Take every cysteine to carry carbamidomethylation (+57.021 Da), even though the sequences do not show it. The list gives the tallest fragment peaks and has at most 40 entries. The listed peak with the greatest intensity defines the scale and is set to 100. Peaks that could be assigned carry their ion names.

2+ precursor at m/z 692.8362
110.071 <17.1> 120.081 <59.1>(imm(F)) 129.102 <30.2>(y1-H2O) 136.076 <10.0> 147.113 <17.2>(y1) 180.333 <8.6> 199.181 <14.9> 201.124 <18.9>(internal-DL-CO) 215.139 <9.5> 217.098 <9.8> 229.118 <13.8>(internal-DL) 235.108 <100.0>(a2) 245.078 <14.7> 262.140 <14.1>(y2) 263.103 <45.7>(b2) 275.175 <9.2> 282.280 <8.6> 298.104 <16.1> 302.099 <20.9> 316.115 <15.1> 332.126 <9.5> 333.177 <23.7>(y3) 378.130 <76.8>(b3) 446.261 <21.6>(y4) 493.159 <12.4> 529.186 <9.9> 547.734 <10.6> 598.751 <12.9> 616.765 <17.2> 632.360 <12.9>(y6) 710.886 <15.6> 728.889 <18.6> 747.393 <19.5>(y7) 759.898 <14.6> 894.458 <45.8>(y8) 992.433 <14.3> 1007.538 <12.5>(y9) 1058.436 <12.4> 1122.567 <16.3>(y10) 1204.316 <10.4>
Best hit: N(+0.98)FDLFDSVIADK [0.99]
PTMs: deamidation on N1; Elemental formula: C63H93N13O22; Precursor mass error: +1.5 ppm; Intensity explained: 63%; Bond coverage: 9 of 11; Precursor neutral mass: 1383.658 Da; Order not fixed by the main ion series: N1-F2, S7-V8

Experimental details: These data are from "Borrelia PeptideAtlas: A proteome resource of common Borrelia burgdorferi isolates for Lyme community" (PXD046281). Species of origin: Borreliella burgdorferi. The sample: run type: fraction series; strain: B31-5A4; extract: total proteome, high pH reversed-phase fractionation; fraction: fraction 13.